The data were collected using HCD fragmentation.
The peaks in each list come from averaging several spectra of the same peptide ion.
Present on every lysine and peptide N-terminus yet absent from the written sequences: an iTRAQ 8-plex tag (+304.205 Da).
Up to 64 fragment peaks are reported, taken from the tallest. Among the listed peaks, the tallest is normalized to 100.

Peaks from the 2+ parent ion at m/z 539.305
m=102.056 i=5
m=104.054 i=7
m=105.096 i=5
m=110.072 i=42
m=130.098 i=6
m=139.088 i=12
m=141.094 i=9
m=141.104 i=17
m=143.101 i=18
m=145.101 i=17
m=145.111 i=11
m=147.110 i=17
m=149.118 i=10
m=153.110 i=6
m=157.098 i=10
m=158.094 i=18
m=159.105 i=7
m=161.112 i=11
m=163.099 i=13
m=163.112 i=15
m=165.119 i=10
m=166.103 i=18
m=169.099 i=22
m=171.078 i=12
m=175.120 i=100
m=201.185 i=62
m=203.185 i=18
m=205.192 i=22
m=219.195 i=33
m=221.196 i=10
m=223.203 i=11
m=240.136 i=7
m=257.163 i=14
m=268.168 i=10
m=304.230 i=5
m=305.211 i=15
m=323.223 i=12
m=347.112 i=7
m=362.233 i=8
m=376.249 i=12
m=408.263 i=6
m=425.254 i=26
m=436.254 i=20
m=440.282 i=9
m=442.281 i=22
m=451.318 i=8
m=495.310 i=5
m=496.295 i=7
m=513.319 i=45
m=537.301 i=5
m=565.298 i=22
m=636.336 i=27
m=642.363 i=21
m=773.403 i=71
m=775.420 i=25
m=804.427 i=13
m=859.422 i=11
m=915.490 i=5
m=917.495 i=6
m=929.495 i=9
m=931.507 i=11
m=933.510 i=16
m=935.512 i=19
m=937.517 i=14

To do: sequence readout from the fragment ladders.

Given a precursor m/z of 539.305 and a charge of 2+, the neutral mass equals 1076.595 Da.

y series, reading in from the C-terminus, initial value water plus a proton (19.018):
y1 175.120: +156.102 = R
y ion 442.281: +267.161 = an unassigned stretch
y ion 513.319: +71.038 = A
y ion 642.363: +129.044 = E
From the last y ion up to MH+: 435.24 = M with the terminal +304.21

The b ions, taken from the N-terminus, build up from a proton (1.007):
b1 436.254: +435.247 = M with the terminal +304.21
b2 565.298: +129.044 = E
b3 636.336: +71.038 = A
b5 804.427: +168.091 = a gap consistent with A + P
MH+ - H2O - last b ion: 255.17 = a gap consistent with R + V

Across the two ladders, b 804.427 to the complement of y 175.120: 99.06 = V

Combined: MEA<gap 168.091>VR. These steps give only the mass of each gap.

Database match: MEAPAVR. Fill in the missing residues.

168.091 Da is PA, whose residues add up to 168.090.
Peptide mass: 1076.596 Da (calculated).

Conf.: 0.99
Annotation: {"102.056": "Imm-E", "104.054": "Imm-M", "158.094": "y1-NH3+", "175.120": "y1+", "240.136": "int APA", "257.163": "y5++", "268.168": "int PAV", "305.211": "cleaved tag", "408.263": "a1+", "425.254": "y4-NH3+", "436.254": "b1+", "442.281": "y4+", "496.295": "y5-NH3+", "513.319": "y5+", "537.301": "a2+", "565.298": "b2+", "636.336": "b3+", "642.363": "y6+", "804.427": "b5+"}